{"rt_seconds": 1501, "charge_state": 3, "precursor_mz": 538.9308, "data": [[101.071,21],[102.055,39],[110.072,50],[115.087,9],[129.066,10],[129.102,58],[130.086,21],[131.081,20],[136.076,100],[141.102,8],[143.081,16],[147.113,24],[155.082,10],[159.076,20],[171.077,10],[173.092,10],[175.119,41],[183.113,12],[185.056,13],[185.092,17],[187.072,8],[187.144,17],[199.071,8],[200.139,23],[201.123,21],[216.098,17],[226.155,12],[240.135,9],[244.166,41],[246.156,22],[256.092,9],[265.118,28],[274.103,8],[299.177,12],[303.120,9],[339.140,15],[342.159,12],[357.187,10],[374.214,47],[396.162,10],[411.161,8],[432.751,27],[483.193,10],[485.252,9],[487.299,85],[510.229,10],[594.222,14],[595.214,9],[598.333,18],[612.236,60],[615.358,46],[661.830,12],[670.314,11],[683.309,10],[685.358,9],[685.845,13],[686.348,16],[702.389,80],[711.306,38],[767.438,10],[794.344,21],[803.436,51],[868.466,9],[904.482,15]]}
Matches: {"NSHGSEVTTSQLQAR": "confident"}
PTMs: none
Formula: C64H107N23O26
Calculated mass: 1613.7758 Da
Error: -3.2 ppm
Explained intensity: 56%
Bond coverage: 12 of 14
Precursor neutral mass: 1613.771 Da
Matched peaks: y4 at 487.299; y6 at 702.389; b6 at 612.236; y7 at 803.436; imm H at 110.072; y3 at 374.214; y5 at 615.358; y1 at 175.119; imm E at 102.055; b7 at 711.306; y2 at 246.156; imm Q at 101.071; internal VT at 201.123; b8-H2O at 794.344; y5-NH3 at 598.333; internal SQ at 216.098; b3 at 339.140; y8 at 904.482; b6-H2O at 594.222; b2-NH3 at 185.056; internal VT-H2O at 183.113; b4 at 396.162; y3-NH3 at 357.187; a7 at 683.309; b5 at 483.193; internal GSE-H2O at 256.092; b6-NH3 at 595.214; y6-NH3 at 685.358; internal HGSE at 411.161; internal GSE at 274.103

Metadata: Organism: Drosophila melanogaster. The protein sample was treated with trypsin for digestion. The instrument was Q Exactive, and the fragmentation method was HCD.